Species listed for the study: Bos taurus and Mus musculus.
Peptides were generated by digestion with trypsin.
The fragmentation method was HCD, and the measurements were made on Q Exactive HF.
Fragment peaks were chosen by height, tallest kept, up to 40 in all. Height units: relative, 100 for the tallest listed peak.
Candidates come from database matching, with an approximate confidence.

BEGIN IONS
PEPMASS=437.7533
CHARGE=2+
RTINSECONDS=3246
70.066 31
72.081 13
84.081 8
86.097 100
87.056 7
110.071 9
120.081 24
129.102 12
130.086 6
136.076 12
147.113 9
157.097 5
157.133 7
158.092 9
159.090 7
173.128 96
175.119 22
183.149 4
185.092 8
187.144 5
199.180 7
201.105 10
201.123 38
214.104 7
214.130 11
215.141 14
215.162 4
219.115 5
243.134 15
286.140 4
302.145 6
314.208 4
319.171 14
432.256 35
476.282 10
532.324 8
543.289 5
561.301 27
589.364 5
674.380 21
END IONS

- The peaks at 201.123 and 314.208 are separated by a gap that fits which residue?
  Here the gap is 113.085, a match for leucine or isoleucine (L/I) with its residue mass of 113.084.

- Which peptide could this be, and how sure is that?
  SLLEISGR - 0.95

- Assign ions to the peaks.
  175.119 = y1, 319.171 = y3, 432.256 = y4, 561.301 = y5, 674.380 = y6, 201.123 = b2, 314.208 = b3, 158.092 = y1-17, 214.130 = y2-18, 302.145 = y3-17, 543.289 = y5-18, 173.128 = a2, 215.141 = LE-28 internal, 243.134 = LE internal, 86.097 = immonium L/I

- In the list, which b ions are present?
  b2 and b3.

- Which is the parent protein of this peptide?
  MTOR-associated protein MEAK7 (Meak7, Q8K0P3, Mus musculus), residues 433 to 440.